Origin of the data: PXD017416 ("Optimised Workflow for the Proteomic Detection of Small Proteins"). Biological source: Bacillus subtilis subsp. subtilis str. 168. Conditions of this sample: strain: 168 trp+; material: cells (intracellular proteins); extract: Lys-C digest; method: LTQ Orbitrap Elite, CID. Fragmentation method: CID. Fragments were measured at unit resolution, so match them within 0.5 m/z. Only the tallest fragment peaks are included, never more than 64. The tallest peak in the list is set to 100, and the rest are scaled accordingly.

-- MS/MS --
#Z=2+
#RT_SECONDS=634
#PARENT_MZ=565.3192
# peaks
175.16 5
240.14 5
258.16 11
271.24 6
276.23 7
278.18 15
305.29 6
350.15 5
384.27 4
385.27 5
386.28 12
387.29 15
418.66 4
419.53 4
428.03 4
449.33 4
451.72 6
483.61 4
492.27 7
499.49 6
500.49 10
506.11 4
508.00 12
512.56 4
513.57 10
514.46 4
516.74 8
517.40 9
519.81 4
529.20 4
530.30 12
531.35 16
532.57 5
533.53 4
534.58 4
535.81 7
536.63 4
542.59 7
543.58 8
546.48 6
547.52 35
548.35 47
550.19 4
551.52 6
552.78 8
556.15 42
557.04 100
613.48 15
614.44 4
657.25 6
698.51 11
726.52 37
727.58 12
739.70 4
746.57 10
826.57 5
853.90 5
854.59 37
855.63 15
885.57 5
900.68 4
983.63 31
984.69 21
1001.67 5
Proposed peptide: NLRTGAIQEK
Confidence: 0.99
Modified residues: none
Formula: C47H84N16O16
Calculated mass: 1128.6251 Da
Mass error: -1.1 ppm
Protein match: Elongation factor P (efp, P49778)
Location: 43-52
Residues the ladder does not order: N1-R3, T4-A6
Assigned peaks:
276.23	y2
517.40	y4
746.57	y7
384.27	b3
613.48	b6
726.52	b7
854.59	b8
983.63	b9
258.16	y2-H2O
386.28	y3-H2O
387.29	y3-NH3
885.57	y8-NH3
698.51	a7
826.57	a8
556.15	parent-H2O^2+
614.44	b6 isotope
727.58	b7 isotope
855.63	b8 isotope
984.69	b9 isotope